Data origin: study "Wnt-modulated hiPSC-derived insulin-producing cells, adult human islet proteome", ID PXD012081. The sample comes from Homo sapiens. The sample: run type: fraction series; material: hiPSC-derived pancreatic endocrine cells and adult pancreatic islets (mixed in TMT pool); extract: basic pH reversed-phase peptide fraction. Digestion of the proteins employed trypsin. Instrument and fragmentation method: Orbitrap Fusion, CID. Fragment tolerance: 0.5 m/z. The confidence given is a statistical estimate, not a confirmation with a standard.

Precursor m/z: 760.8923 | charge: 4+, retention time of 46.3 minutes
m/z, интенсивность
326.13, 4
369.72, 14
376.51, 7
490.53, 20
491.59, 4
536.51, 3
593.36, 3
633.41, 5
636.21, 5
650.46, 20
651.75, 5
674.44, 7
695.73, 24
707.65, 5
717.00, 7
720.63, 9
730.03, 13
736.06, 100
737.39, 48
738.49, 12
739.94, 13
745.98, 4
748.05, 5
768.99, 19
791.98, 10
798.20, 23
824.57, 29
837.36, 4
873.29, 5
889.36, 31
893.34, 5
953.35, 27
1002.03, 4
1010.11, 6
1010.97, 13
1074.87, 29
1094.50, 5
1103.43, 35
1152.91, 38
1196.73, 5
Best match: [TMT6plex]-QAPLTYEK[TMT6plex]EEEQDQGVSC[Carbamidomethyl]NK[TMT6plex] [0.99]
Modified residues: a TMT 6/10/11-plex tag on the N-terminus, a TMT 6/10/11-plex tag on K8, carbamidomethylation on C18 and a TMT 6/10/11-plex tag on K20
Mass error: -0.9 ppm
Explained intensity: 55%
Source protein: AT-rich interactive domain-containing protein 1A (ARID1A, O14497)
Observed mass: 3039.540 Da
Order not fixed by the main ion series: Q1-K8
Peak annotations: 376.51 = y1 | 490.53 = y2 | 491.59 = y2 isotope | 650.46 = y3 | 695.73 = b8++ | 720.63 = y4-NH3 | 737.39 = y4 | 738.49 = y4 isotope | 824.57 = b10++ | 889.36 = b11++ | 953.35 = b12++ | 1010.97 = b13++ | 1074.87 = b14++ | 1103.43 = b15++ | 1152.91 = b16++